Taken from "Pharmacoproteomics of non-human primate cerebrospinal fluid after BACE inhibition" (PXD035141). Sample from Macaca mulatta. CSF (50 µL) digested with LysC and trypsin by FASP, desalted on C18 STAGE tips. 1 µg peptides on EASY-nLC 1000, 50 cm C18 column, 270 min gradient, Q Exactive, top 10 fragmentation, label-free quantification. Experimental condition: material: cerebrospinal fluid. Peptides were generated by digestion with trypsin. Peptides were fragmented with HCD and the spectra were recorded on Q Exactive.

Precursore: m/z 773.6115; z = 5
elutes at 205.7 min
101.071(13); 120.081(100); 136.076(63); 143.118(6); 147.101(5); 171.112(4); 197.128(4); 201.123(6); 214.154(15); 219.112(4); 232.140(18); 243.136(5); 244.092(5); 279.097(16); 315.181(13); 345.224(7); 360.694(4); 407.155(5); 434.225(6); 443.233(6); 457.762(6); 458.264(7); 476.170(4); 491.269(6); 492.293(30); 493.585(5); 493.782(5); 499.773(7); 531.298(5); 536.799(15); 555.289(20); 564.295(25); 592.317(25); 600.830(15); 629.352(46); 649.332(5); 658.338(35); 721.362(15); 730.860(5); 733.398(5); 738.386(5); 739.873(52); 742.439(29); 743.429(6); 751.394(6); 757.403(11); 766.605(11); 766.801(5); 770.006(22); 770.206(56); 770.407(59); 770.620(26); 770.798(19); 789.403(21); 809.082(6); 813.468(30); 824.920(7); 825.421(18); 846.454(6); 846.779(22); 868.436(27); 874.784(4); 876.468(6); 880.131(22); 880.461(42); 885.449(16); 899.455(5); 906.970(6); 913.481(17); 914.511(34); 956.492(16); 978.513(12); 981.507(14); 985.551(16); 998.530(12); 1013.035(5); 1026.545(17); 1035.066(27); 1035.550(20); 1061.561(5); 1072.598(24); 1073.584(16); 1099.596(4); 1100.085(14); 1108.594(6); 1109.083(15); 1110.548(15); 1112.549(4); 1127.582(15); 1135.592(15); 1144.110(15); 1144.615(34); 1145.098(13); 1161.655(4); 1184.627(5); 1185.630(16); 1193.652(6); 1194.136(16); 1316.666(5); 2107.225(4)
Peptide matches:
1. QLNRPEFLEVTLDRPFLFAVYDQSATALHFLGR: high
PTMs: none
Calculated monoisotopic mass: 3863.0159 Da
Bonds covered: 23 of 32
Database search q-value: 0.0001
Species: Macaca mulatta
Residues the ladder does not order: Q1-E6, L12-D13, R14-F16, G32-R33
Interpreted peaks: {"y2": 232.14, "y3": 345.22, "y4": 492.29, "y5": 629.35, "y5^2": 315.18, "y6": 742.44, "y7": 813.47, "y8": 914.51, "y8^2": 457.76, "y9": 985.55, "y10": 1072.60, "y10^2": 536.80, "y11^2": 600.83, "y12^2": 658.34, "y13^2": 739.87, "y13^3": 493.59, "y14^2": 789.40, "y15^2": 824.92, "y20^3": 770.41, "y22^3": 846.45, "y23^3": 880.13, "b6": 738.39, "b7": 885.45, "b7^2": 443.23, "b8": 998.53, "b8^2": 499.77, "b9": 1127.58, "b9^2": 564.30, "b16^2": 978.51, "b17^2": 1035.07, "b18^2": 1108.59, "b19^2": 1144.11, "b20^2": 1193.65, "y12-18^2": 649.33, "y13-18^2": 730.86, "b5-17": 592.32, "b6-17": 721.36, "b6-18^2": 360.69, "b7-17": 868.44, "b7-18^2": 434.23, "b8-17": 981.51, "b8-17^2": 491.27, "b9-17": 1110.55, "b9-18^2": 555.29, "b17-17^2": 1026.55, "b18-18^2": 1099.60, "b18-17^2": 1100.09, "b19-17^2": 1135.59, "b20-18^2": 1184.63, "a1": 101.07, "a2": 214.15, "precursor-18^5": 770.01, "precursor-17^5": 770.21, "internal AV-28": 143.12, "internal AV": 171.11, "internal VT": 201.12, "internal FA": 219.11, "internal LE": 243.14, "internal DQ": 244.09, "internal YD": 279.10, "internal YDQ": 407.16, "immonium F": 120.08, "immonium Y": 136.08, "y23^3+i": 880.46, "b19^2+i": 1144.62}